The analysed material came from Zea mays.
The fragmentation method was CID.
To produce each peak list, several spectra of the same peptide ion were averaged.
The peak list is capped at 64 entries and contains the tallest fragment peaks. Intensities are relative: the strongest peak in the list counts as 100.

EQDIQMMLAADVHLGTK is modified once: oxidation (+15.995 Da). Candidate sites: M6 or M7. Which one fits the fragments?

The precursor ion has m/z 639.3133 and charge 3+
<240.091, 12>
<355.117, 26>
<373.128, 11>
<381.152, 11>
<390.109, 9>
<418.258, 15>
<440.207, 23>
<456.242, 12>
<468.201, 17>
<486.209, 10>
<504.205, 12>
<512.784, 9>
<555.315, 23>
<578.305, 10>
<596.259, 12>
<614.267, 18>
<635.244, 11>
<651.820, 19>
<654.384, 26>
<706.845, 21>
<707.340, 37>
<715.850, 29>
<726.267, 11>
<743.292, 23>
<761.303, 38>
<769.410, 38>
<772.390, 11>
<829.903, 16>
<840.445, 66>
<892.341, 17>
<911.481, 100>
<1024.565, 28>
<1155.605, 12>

EQDIQM(ox)MLAADVHLGTK, modified at M6. The ion evidence from y11^2+ at 578.305, b6 at 761.303 and y11 at 1155.605 matches a modified M6 and not a modification on M7.

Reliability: 0.99
Explained peaks: 418.258 y4, 555.315 y5, 654.384 y6, 769.410 y7, 840.445 y8, 911.481 y9, 456.242 y9^2+, 1024.565 y10, 512.784 y10^2+, 1155.605 y11, 578.305 y11^2+, 651.820 y12^2+, 715.850 y13^2+, 772.390 y14^2+, 829.903 y15^2+, 373.128 b3, 486.209 b4, 614.267 b5, 761.303 b6, 892.341 b7, 706.845 y13-H2O^2+, 707.340 y13-NH3^2+, 240.091 b2-H2O, 355.117 b3-H2O, 468.201 b4-H2O, 596.259 b5-H2O, 743.292 b6-H2O, 504.205 internal DIQM(ox)